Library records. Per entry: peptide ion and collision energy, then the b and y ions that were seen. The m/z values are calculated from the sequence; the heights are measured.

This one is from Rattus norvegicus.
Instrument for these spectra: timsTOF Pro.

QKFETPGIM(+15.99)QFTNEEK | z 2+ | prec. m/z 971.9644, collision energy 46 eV
mz:404.229 ab:33 "b3"
mz:519.241 ab:11 "y4"
mz:533.272 ab:100 "b4"
mz:634.320 ab:28 "b5"
mz:767.357 ab:68 "y6"
mz:895.416 ab:85 "y7"
mz:1042.451 ab:46 "y8"
mz:1309.609 ab:55 "y11"

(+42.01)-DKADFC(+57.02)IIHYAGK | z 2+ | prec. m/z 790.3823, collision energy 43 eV
mz:204.134 ab:25 "y2"
mz:275.171 ab:43 "y3"
mz:286.140 ab:71 "b2"
mz:357.177 ab:54 "b3"
mz:438.235 ab:53 "y4"
mz:472.204 ab:40 "b4"
mz:575.294 ab:100 "y5"
mz:619.272 ab:44 "b5"
mz:688.378 ab:93 "y6"
mz:779.303 ab:22 "b6"
mz:801.462 ab:35 "y7"
mz:892.387 ab:34 "b7"
mz:961.492 ab:51 "y8"
mz:1005.471 ab:7 "b8"
mz:1108.561 ab:32 "y9"
mz:1142.530 ab:13 "b9"
mz:1223.588 ab:28 "y10"
mz:1294.625 ab:20 "y11"
mz:1305.593 ab:25 "b10"
mz:1376.630 ab:9 "b11"
mz:1433.652 ab:12 "b12"

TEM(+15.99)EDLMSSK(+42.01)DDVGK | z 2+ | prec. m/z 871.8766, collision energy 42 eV
mz:303.203 ab:51 "y3"
mz:378.133 ab:46 "b3"
mz:418.230 ab:70 "y4"
mz:507.176 ab:26 "b4"
mz:533.257 ab:100 "y5"
mz:622.203 ab:86 "b5"
mz:703.362 ab:79 "y6"
mz:735.287 ab:64 "b6"
mz:790.394 ab:22 "y7"
mz:866.327 ab:74 "b7"
mz:877.426 ab:80 "y8"
mz:953.359 ab:15 "b8"
mz:1008.467 ab:77 "y9"
mz:1040.391 ab:35 "b9"
mz:1121.551 ab:51 "y10"
mz:1210.497 ab:18 "b10"
mz:1236.578 ab:39 "y11"
mz:1325.524 ab:27 "b11"
mz:1365.620 ab:41 "y12"
mz:1440.551 ab:8 "b12"
mz:1512.656 ab:49 "y13"

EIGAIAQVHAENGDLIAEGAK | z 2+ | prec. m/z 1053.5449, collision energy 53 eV
mz:275.171 ab:41 "y3"
mz:300.155 ab:100 "b3"
mz:371.193 ab:69 "b4"
mz:475.251 ab:99 "y5"
mz:484.277 ab:37 "b5"
mz:588.335 ab:29 "y6"
mz:683.372 ab:48 "b7"
mz:701.419 ab:29 "y7"
mz:782.441 ab:79 "b8"
mz:987.511 ab:48 "y10"
mz:1116.553 ab:85 "y11"
mz:1187.590 ab:57 "y12"

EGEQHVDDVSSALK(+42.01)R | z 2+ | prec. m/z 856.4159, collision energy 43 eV
mz:444.173 ab:68 "b4"
mz:458.309 ab:82 "y3"
mz:529.346 ab:67 "y4"
mz:581.231 ab:77 "b5"
mz:616.378 ab:100 "y5"
mz:680.300 ab:54 "b6"
mz:703.410 ab:83 "y6"
mz:795.327 ab:66 "b7"
mz:802.478 ab:25 "y7"
mz:910.354 ab:66 "b8"
mz:917.505 ab:61 "y8"
mz:1009.422 ab:21 "b9"
mz:1032.532 ab:64 "y9"
mz:1131.600 ab:78 "y10"
mz:1183.486 ab:41 "b11"
mz:1268.659 ab:91 "y11"

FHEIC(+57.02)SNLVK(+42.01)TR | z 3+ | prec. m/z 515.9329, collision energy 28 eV
mz:223.640 ab:31 "y3^2"
mz:273.174 ab:34 "y4^2"
mz:276.167 ab:15 "y2"
mz:285.135 ab:6 "b2"
mz:329.716 ab:39 "y5^2"
mz:344.150 ab:24 "b5^2"
mz:387.666 ab:13 "b6^2"
mz:414.177 ab:30 "b3"
mz:430.253 ab:19 "y7^2"
mz:446.272 ab:85 "y3"
mz:501.229 ab:27 "b8^2"
mz:510.269 ab:37 "y8^2"
mz:527.261 ab:18 "b4"
mz:545.341 ab:100 "y4"
mz:635.816 ab:30 "b10^2"
mz:658.425 ab:22 "y5"
mz:687.292 ab:29 "b5"
mz:772.468 ab:18 "y6"
mz:774.324 ab:11 "b6"
mz:859.500 ab:6 "y7"
mz:888.367 ab:35 "b7"
mz:1001.451 ab:20 "b8"
mz:1100.519 ab:8 "b9"

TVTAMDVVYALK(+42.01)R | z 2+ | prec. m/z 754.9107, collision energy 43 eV
mz:302.171 ab:32 "b3"
mz:345.224 ab:22 "y2"
mz:373.208 ab:15 "b4"
mz:458.309 ab:17 "y3"
mz:529.346 ab:35 "y4"
mz:619.276 ab:9 "b6"
mz:692.409 ab:63 "y5"
mz:718.344 ab:15 "b7"
mz:791.477 ab:100 "y6"
mz:817.412 ab:7 "b8"
mz:890.546 ab:62 "y7"
mz:1005.573 ab:39 "y8"
mz:1136.613 ab:6 "y9"
mz:1207.650 ab:10 "y10"
mz:1308.698 ab:4 "y11"

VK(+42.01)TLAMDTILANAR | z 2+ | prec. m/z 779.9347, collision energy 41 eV
mz:246.156 ab:36 "y2"
mz:270.181 ab:64 "b2"
mz:360.199 ab:50 "y3"
mz:371.229 ab:100 "b3"
mz:431.236 ab:95 "y4"
mz:484.313 ab:34 "b4"
mz:544.320 ab:55 "y5"
mz:555.350 ab:6 "b5"
mz:657.404 ab:19 "y6"
mz:686.391 ab:36 "b6"
mz:758.452 ab:31 "y7"
mz:873.479 ab:57 "y8"
mz:902.465 ab:19 "b8"
mz:1004.519 ab:50 "y9"
mz:1015.549 ab:26 "b9"
mz:1075.556 ab:38 "y10"
mz:1188.641 ab:28 "y11"
mz:1289.688 ab:29 "y12"
mz:1459.794 ab:28 "y13"